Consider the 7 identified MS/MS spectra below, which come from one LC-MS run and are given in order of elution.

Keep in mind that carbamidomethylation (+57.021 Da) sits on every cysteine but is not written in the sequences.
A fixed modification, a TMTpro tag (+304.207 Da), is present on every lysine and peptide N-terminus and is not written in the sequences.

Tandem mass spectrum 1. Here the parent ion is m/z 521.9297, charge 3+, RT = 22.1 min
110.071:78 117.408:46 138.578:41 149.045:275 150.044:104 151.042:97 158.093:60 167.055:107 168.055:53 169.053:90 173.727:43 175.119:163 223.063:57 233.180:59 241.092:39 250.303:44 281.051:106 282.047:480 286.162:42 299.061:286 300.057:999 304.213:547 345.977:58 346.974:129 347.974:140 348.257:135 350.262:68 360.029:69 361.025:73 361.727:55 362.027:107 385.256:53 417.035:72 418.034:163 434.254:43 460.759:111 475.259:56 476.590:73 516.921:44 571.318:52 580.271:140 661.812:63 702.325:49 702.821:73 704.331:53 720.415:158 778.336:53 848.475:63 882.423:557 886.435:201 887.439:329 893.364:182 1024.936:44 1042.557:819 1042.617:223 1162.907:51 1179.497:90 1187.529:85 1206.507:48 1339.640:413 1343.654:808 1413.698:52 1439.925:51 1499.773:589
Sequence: CDM(+15.99)DDKR
Assignment confidence: strong
Runners-up: -
Mods: oxidation on M3
Molecular formula: C50[13C]14H108N14[15N]4O22S2
Measured neutral mass: 1562.767 Da
Fragment ions:
  304.21 y2^2
  893.36 b5-CH4SO
  175.12 y1
  580.27 b2
  158.09 y1-NH3
  361.73 y3^2
  778.34 b4-CH4SO

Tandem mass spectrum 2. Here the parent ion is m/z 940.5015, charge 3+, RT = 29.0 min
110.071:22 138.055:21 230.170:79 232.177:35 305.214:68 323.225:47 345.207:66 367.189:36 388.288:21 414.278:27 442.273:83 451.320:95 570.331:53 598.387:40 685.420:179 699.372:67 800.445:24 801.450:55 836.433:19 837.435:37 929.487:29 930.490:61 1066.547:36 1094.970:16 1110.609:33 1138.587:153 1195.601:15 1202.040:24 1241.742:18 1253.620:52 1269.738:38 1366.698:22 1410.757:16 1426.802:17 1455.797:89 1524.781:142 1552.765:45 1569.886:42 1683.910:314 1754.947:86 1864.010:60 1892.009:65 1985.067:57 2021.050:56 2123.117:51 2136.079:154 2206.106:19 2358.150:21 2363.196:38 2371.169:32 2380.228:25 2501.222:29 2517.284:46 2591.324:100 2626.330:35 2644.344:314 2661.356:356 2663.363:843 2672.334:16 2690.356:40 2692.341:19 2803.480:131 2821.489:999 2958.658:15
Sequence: HQEHKGEIDAHEDSFK
Assignment confidence: strong
Runners-up: -
Mods: only the fixed ones
Molecular formula: C105[13C]21H194N28[15N]6O38
Measured neutral mass: 2818.483 Da
Fragment ions:
  685.42 y3
  451.32 y1
  442.27 b1
  305.21 cleaved tag
  699.37 b3
  570.33 b2
  598.39 y2
  1066.55 y6
  929.49 y5
  414.28 a1
  800.45 y4
  110.07 immonium H
  836.43 b4

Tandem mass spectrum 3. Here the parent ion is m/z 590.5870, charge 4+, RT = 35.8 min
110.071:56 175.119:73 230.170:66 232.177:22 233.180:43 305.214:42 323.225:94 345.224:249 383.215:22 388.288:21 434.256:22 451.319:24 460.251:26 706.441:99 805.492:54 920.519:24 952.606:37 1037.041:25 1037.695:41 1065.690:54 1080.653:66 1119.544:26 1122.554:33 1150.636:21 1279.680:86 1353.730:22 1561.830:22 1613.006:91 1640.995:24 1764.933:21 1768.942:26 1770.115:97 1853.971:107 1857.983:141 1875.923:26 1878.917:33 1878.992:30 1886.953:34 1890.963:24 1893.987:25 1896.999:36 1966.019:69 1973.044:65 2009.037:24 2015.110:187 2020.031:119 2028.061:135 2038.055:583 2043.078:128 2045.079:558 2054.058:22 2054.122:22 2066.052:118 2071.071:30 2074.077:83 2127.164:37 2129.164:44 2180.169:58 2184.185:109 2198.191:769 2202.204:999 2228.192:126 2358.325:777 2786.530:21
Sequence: EKVDEKEEDIGR
Assignment confidence: strong
Runners-up: -
Mods: only the fixed ones
Molecular formula: C83[13C]21H174N20[15N]6O34
Measured neutral mass: 2358.319 Da
Fragment ions:
  345.22 y3
  2015.11 b9
  1279.68 y8
  175.12 y1
  1080.65 b4
  305.21 cleaved tag
  460.25 y4
  434.26 b1
  1150.64 y7

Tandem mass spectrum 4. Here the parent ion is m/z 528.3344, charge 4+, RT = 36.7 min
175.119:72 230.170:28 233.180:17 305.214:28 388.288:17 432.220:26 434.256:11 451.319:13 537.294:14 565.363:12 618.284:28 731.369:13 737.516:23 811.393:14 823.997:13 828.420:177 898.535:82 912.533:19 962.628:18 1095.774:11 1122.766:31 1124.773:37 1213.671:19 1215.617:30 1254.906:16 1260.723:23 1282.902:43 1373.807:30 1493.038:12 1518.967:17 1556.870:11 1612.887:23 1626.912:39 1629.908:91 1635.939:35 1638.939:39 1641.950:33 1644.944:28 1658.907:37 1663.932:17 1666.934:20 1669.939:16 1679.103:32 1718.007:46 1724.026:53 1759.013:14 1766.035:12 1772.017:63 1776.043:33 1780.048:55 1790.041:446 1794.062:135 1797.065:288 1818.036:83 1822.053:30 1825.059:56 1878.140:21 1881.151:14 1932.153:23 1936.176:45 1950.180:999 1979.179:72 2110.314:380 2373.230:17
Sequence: KLKPLGEQER
Assignment confidence: strong
Runners-up: -
Mods: only the fixed ones
Molecular formula: C76[13C]21H167N19[15N]6O25
Protein's organism: Rattus norvegicus
Measured neutral mass: 2109.308 Da
Fragment ions:
  2110.31 prec
  828.42 y7
  175.12 y1
  1282.90 b3
  1679.10 b7
  1373.81 y9
  618.28 y5
  305.21 cleaved tag
  432.22 y3
  1260.72 y8
  737.52 b1
  1254.91 a3
  811.39 y7-NH3
  731.37 y6
  1493.04 b5

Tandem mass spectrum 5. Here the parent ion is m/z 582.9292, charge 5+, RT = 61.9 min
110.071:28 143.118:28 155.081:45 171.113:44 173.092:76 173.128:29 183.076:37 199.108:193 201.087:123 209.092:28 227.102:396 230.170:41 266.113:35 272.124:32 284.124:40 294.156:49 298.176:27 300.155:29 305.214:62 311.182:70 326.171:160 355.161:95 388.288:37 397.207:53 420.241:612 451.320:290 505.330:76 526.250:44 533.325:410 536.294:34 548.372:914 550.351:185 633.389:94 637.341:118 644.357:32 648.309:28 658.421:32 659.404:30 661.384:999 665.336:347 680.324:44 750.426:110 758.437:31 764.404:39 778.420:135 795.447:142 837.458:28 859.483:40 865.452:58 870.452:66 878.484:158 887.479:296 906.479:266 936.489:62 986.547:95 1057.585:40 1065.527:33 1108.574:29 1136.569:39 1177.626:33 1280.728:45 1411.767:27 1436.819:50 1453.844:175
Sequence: DIQPEVAEATVPGRPGAELQPK
Assignment confidence: strong
Runners-up: -
Mods: only the fixed ones
Molecular formula: C116[13C]14H214N30[15N]4O40
Protein's organism: Rattus norvegicus
Measured neutral mass: 2909.610 Da
Fragment ions:
  661.38 b3
  548.37 y2
  420.24 b1
  533.33 b2
  227.10 int. PE
  887.48 b5
  451.32 y1
  199.11 int. PE-CO
  1453.84 y11
  326.17 int. PEV
  201.09 int. AE
  355.16 int. QPE
  986.55 b6
  633.39 a3
  505.33 a2
  173.09 int. AT
  311.18 int. PGR
  870.45 b5-NH3
  305.21 cleaved tag
  397.21 int. PEVA
  1436.82 y11-NH3
  155.08 int. PG
  526.25 int. PEVAE
  171.11 int. VA
  1057.59 b7
  859.48 a5
  183.08 int. AE-H2O
  536.29 int. PGRPGA
  272.12 int. AEA
  644.36 b3-NH3
  658.42 y3-H2O
  758.44 b4
  659.40 y3-NH3
  300.16 int. EVA
  209.09 int. PE-H2O
  143.12 int. VA-CO
  298.18 int. TVP

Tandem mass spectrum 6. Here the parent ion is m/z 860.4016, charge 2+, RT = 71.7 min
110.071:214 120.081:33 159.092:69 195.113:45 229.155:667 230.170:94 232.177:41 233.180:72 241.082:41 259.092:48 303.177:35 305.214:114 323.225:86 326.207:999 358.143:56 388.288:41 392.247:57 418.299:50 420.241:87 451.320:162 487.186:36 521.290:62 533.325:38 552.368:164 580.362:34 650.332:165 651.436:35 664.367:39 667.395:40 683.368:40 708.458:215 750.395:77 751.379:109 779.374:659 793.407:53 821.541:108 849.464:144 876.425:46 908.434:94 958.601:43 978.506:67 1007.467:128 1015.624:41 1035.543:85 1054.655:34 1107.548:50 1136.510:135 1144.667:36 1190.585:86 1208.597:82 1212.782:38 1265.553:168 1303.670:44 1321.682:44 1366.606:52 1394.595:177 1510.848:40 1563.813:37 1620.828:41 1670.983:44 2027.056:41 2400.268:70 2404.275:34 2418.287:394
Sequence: SEEEPMEEEPPL
Assignment confidence: very strong
Runners-up: -
Mods: only the fixed ones
Molecular formula: C67[13C]7H115N13[15N]2O29S
Protein's organism: Rattus norvegicus
Measured neutral mass: 1718.789 Da
Fragment ions:
  326.21 y3
  229.16 y2
  779.37 b4
  1394.60 b9
  1265.55 b8
  650.33 b3
  1136.51 b7
  1007.47 b6
  305.21 cleaved tag
  751.38 a4
  521.29 b2
  392.25 b1
  358.14 int. EPM
  1366.61 a9
  259.09 int. EE
  876.43 b5
  195.11 int. PP
  241.08 int. EE-H2O
  487.19 int. EEPM

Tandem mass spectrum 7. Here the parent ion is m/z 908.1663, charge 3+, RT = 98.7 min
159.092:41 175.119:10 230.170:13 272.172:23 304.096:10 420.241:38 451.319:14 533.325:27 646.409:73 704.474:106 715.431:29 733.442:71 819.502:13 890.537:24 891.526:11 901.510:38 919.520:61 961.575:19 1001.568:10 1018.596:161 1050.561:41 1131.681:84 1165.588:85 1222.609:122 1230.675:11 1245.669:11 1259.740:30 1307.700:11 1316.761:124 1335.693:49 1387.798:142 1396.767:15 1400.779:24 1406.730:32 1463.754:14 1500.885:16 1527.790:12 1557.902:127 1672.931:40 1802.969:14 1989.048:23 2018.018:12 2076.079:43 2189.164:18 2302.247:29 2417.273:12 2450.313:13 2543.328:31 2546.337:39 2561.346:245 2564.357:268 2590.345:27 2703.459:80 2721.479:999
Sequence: DLLSWMDGIAGQIGAADKPR
Assignment confidence: very strong
Runners-up: -
Mods: only the fixed ones
Molecular formula: C108[13C]14H198N28[15N]4O35S
Measured neutral mass: 2721.477 Da
Fragment ions:
  1018.60 y7
  1387.80 y11
  1557.90 y13
  1316.76 y10
  1222.61 b8
  704.47 y3
  1165.59 b7
  1131.68 y8
  646.41 b3
  733.44 b4
  919.52 b5
  1335.69 b9
  159.09 immonium W
  1050.56 b6
  1672.93 y14
  420.24 b1
  901.51 b5-H2O
  1406.73 b10
  1259.74 y9
  715.43 b4-H2O
  533.33 b2
  890.54 y5
  272.17 y2
  961.58 y6
  1500.89 y12
  1463.75 b11
  819.50 y4
  891.53 a5
  1307.70 a9
  175.12 y1
  1001.57 y7-NH3
  304.10 int. MDG

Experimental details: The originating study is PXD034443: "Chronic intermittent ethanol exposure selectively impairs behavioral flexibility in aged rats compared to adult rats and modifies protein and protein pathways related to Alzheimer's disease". Sample: Rattus norvegicus. Conditions of this sample: material: hippocampus; time: aged (70 weeks old at start); tmt mix: ethanol gavage and water gavage rats; fraction: 18. The digest was prepared with trypsin. MS/MS acquired on Q Exactive HF.